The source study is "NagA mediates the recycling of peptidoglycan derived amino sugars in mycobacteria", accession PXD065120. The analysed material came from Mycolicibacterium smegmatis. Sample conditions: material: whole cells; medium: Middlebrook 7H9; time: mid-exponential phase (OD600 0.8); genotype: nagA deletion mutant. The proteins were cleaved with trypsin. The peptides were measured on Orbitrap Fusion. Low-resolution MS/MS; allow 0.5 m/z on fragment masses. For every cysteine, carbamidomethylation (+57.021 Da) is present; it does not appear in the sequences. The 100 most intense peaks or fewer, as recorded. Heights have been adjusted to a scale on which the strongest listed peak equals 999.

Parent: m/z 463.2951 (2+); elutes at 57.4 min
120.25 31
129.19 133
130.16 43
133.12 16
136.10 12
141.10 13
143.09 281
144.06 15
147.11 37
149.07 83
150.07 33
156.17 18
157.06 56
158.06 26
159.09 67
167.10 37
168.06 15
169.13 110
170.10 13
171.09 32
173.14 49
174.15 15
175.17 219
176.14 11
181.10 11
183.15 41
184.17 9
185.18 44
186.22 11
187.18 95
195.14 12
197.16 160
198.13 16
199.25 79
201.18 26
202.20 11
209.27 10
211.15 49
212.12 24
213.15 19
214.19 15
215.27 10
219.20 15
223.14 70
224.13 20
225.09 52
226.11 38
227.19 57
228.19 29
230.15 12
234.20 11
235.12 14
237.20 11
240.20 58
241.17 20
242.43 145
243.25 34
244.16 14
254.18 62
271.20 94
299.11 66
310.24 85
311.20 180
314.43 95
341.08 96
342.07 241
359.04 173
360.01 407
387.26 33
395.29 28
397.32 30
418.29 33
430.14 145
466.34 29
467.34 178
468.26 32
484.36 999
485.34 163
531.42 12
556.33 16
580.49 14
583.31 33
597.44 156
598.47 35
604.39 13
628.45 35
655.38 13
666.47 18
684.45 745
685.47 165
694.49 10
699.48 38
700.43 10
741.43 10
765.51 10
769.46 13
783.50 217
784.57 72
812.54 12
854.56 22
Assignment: AAVSIPVLR (confidence 0.99)
Elemental formula: C42H76N12O11
Intensity explained: 49%
Cleavages seen: 7 of 8
Protein: Indole-3-glycerol phosphate synthase (trpC, A0QX95)
Protein positions: 110-118
Species: Mycolicibacterium smegmatis
Stretches of unproven order: V7-L8
Ions assigned:
484.36 → y4
684.45 → y6
143.09 → b2
175.17 → y1
783.50 → y7
311.20 → b4-H2O
467.34 → y4-NH3
685.47 → y6+i
485.34 → y4+i
597.44 → y5
271.20 → y2-NH3
784.57 → y7+i
157.06 → y1-H2O
598.47 → y5+i
387.26 → y3
468.26 → y4-NH3+i
466.34 → y4-H2O
854.56 → y8